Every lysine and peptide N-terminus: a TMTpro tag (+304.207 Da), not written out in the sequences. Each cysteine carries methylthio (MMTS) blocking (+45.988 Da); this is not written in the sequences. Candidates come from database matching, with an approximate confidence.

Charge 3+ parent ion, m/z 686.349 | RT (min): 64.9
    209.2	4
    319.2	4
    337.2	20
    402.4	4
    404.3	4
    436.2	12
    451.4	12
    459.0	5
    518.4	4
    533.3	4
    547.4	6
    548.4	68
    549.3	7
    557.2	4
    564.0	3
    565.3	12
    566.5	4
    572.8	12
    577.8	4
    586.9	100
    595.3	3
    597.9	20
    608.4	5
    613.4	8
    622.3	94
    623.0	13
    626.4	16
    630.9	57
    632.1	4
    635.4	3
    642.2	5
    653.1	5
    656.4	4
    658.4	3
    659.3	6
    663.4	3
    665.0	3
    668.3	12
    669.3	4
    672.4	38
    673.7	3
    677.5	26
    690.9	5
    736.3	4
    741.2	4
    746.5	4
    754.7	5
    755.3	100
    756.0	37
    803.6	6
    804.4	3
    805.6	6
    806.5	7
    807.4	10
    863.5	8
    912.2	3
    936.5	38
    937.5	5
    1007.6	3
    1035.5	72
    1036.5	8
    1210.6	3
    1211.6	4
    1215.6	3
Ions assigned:
- 755.3: b10++
- 548.4: y2
- 677.5: y3
- 597.9: b7++
- 626.4: b8++
- 451.4: y1
- 863.5: y5
- 549.3: y2 M+1
- 806.5: y4
- 803.6: b4
- 690.9: b9++
- 459.0: b5++
- 656.4: b3
- 533.3: b6++
- 402.4: b4++
- 557.2: b2
- 804.4: b4 M+1
Plausible peptides:
1. DHVFLCEGEEPK (confidence 99%)
Matched intensity: 31%
Bond coverage: 10 of 11
Protein's organism: Homo sapiens
Measured neutral mass: 2056.025 Da

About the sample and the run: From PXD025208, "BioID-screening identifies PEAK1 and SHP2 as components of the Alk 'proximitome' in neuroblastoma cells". The sample is from Homo sapiens. Conditions of this sample: strain: neuroblastoma cell line expressing inducible ALK-BirA*; material: cells; extract: streptavidin pull-down of biotinylated proteins. Proteolytic enzyme: trypsin. Acquisition details: instrument Orbitrap Fusion Lumos, fragmentation CID. Low-resolution MS/MS; allow 0.5 m/z on fragment masses.